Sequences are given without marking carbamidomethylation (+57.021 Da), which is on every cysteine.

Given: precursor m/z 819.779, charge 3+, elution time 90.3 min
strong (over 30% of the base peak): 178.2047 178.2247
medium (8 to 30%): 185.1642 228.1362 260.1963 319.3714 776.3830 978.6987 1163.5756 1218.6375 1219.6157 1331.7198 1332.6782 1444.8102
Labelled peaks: 260.1963: y2 +LK | 776.3830: y7 | 1218.6375: y10 +SK[+114.0429]I | 1331.7198: y11 +L | 1444.8102: y12 +L
Peptide matches:
* LSENAGIQSLLLSK[+114.0429]ISQDADLK (prob. 0.60)

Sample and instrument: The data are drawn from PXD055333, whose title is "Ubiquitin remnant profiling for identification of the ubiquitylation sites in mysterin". This sample is of Homo sapiens origin. The sample: strain: HEK293T; material: cells; genotype: mysterin RING finger and ATPase mutant (H4014N/K2426A/K2775A) overexpression; extract: K-ε-GG ubiquitin remnant peptide enrichment. enzyme=trypsin. Measured on Orbitrap Fusion Lumos (HCD).